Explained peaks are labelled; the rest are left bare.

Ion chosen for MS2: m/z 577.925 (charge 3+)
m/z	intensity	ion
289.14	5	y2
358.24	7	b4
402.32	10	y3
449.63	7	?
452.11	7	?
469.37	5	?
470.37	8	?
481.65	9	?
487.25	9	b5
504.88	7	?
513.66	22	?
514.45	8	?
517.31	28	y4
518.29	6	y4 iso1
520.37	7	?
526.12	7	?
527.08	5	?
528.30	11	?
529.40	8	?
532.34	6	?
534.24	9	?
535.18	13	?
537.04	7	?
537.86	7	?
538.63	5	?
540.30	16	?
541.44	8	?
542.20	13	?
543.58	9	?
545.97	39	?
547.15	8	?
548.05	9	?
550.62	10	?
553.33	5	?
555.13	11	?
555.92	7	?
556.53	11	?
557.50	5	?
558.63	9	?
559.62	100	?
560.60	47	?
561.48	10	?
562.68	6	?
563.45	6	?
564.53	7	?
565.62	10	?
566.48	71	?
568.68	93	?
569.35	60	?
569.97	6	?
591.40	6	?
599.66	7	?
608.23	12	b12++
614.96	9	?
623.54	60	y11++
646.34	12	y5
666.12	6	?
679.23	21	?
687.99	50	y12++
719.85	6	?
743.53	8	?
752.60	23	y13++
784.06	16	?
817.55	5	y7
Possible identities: {"GGNEEGNKEGNEDINR": 0.99}
Calculated mass: 1730.7456 Da
Intensity explained: 22%
Bond coverage: 8 of 15
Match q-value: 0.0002
Neutral mass: 1730.753 Da
Residues whose order the peaks leave open: G1-N3, G6-E9, G10-N11, N15-R16

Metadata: The study's record names Bathymodiolus thermophilus and Bathymodiolus azoricus. Sample conditions: material: gill tissue. Digest: trypsin. Fragment m/z values are accurate only to about 0.5.